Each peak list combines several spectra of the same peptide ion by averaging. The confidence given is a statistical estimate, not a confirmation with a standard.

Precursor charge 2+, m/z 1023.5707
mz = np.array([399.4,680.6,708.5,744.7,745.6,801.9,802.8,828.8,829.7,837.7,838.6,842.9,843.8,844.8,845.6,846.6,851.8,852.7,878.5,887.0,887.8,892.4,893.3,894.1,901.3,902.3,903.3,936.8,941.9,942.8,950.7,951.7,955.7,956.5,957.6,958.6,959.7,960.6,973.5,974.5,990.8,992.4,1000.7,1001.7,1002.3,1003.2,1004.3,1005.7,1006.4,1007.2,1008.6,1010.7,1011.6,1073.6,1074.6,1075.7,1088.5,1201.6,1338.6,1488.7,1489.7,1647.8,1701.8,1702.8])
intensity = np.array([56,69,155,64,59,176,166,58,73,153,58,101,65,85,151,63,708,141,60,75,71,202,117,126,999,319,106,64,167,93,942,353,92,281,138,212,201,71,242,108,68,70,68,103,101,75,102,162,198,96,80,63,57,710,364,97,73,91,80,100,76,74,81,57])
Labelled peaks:
744.7: y7
973.5: y9
1088.5: y10
1338.6: y12
1647.8: y15
399.4: b3
708.5: b6
958.6: b8
1073.6: b9
1488.7: b13
801.9: b14^2+
1701.8: b15
851.8: b15^2+
901.3: b16^2+
950.7: b17^2+
955.7: y9-H2O
956.5: y9-NH3
845.6: y8 or b7
1201.6: y11 or b10
957.6: y9-NH3 iso1
974.5: y9 iso1
1074.6: b9 iso1
1489.7: b13 iso1
1702.8: b15 iso1
Best hit: LERPVIHIDQTGENVVVK
Confidence: confident
Formula: C90H152N26O28; Order taken from the database: L1-R3, P4-I6, H7-I8, Q10-T11, G12-E13

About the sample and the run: The sample was taken from Rattus norvegicus. Dissociation method: CID. Fragments were measured at unit resolution, so match them within 0.5 m/z.